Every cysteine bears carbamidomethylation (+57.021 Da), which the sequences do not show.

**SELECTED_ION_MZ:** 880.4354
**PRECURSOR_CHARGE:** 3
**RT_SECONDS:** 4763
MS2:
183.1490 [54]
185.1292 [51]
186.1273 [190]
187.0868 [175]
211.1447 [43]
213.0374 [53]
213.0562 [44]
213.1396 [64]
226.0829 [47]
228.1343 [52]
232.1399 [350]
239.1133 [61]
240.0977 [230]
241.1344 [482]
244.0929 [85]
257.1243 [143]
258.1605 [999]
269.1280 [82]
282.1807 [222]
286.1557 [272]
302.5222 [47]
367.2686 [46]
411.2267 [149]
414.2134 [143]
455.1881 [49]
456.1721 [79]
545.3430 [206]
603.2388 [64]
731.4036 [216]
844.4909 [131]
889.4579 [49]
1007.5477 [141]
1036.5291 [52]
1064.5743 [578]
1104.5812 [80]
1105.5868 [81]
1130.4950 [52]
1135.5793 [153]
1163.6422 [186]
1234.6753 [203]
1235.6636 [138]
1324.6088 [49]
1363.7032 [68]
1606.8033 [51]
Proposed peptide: WVQQTDFQNEEAVGYLADRLEK
Estimated probability: 0.90
Other candidates: n/a
Mass error: +6.8 ppm
Backbone bonds with an ion: 11 of 21
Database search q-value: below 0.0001
Neutral mass: 2638.284 Da
Peaks accounted for: 185.1292: int(LA), 226.0829: int(NE-H2O), 228.1343: int(VQ), 244.0929: int(NE), 257.1243: int(QQ), 258.1605: a2, 286.1557: b2, 414.2134: b3, 545.3430: y4, 731.4036: y6, 844.4909: y7, 1007.5477: y8, 1064.5743: y9, 1130.4950: b9-NH3, 1163.6422: y10, 1234.6753: y11, 1363.7032: y12, 1606.8033: y14

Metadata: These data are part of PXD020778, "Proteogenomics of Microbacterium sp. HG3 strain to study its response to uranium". This one is from Microbacterium sp. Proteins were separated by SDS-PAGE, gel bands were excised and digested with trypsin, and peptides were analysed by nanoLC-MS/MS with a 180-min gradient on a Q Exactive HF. Sample details: strain: HG3. The proteins underwent trypsin digestion. MS/MS acquired on Q Exactive HF.